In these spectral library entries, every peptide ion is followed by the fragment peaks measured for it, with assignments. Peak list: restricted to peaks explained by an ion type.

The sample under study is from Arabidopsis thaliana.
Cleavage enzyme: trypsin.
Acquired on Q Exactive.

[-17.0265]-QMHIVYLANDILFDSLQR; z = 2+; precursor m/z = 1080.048
175.119/46(y1)  303.176/22(y2)
352.144/103(a3)  380.138/912(b3)
416.261/24(y3)  465.227/357(a4)
493.222/883(b4)  503.293/290(y4)
564.296/108(a5)  592.290/787(b5)
618.323/85(y5)  727.355/71(a6)
755.356/494(b6)  765.387/140(y6)
868.436/208(b7)  878.469/132(y7)
939.475/91(b8)  991.556/205(y8)
1071.546/138(precursor-NH3++)  1106.576/108(y9)
1168.540/90(b10)  1203.605/26(y10-NH3)
1220.624/351(y10)  1281.621/68(b11)
1291.662/729(y11)  1394.717/69(b12)
1404.746/566(y12)  1567.808/1000(y13)
1666.878/766(y14)  1779.956/128(y15)
Reliability: firm, 99%

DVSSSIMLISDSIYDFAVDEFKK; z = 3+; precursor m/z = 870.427
147.113/32(y1)  173.128/35(int. SI-CO)
187.108/1000(a2)  201.124/67(int. SI)
215.103/276(b2)  217.138/98(int. IM-CO)
244.092/91(int. SSS-H2O)  245.132/144(int. IM)
262.106/36(int. SSS)  284.125/75(b3-H2O)
302.136/74(b3)  332.164/52(int. SIM)
358.214/56(int. IML)  371.155/53(b4-H2O)
403.184/46(int. ISDS)  422.274/75(y3)
458.187/155(b5-H2O)  551.319/105(y4)
666.346/107(y5)  731.372/109(y12++)
765.410/138(y6)  832.397/429(y14++)
836.450/174(y7)  888.939/504(y15++)
945.483/385(y16++)  983.513/235(y8)
1011.001/456(y17++)  1067.540/186(y18++)
1098.550/227(y9)  1198.081/202(y21++)
1261.615/468(y10)  1461.723/274(y12)
1663.784/626(y14)
Reliability: firm, 99%

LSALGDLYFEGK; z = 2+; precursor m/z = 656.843
157.134/106(int. AL-CO)  173.128/171(a2)
183.113/260(b2-H2O)  185.129/55(int. AL)
201.123/209(b2)  204.136/97(y2)
229.118/31(int. DL)  244.169/26(a3)
254.149/522(b3-H2O)  272.161/124(b3)
286.140/72(int. LGD)  315.165/76(y3-H2O)
333.176/105(y3)  399.223/20(int. LGDL)
449.205/24(int. GDLY)  480.245/288(y4)
521.268/24(y9++)  539.280/27(b6-H2O)
557.299/28(b6)  643.309/207(y5)
756.393/223(y6)  871.418/159(y7)
910.431/31(y8-H2O)  928.439/1000(y8)
1041.519/370(y9)  1112.561/328(y10)
1181.585/29(y11-H2O)  1199.591/266(y11)
Reliability: firm, 99%

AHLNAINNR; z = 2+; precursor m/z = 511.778
158.092/18(y1-NH3)  175.119/49(y1)
181.108/141(a2)  209.103/696(b2)
223.155/34(int. HL-CO)  251.149/44(int. HL)
272.133/20(y2-NH3)  299.171/18(int. LNA)
304.177/26(b3-H2O)  322.186/191(b3)
365.190/18(int. HLN)  386.178/30(y3-NH3)
403.203/49(y3)  436.229/32(b4)
467.748/16(y8-NH3++)  476.259/308(y8++)
502.770/53(precursor-H2O++)  507.266/43(b5)
516.286/82(y4)  587.324/155(y5)
684.338/61(y6-NH3)  701.367/637(y6)
797.426/68(y7-NH3)  814.451/1000(y7)
Reliability: firm, 99%

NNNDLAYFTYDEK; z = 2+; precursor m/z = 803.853
147.112/104(y1)  212.066/224(b2-NH3)
229.093/326(b2)  258.143/139(y2-H2O)
276.154/164(y2)  326.107/149(b3-NH3)
344.118/88(int. NND)  391.183/255(y3)
394.174/66(int. YFT-H2O)  412.183/67(int. YFT)
441.135/268(b4-NH3)  458.161/234(b4)
554.241/285(y4)  625.256/94(b6-NH3)
655.290/440(y5)  784.357/58(y6-H2O)
965.419/946(y7)  1036.458/1000(y8)
1149.543/409(y9)  1264.564/352(y10)
1360.608/79(y11-H2O)  1378.613/432(y11)
Reliability: firm, 99%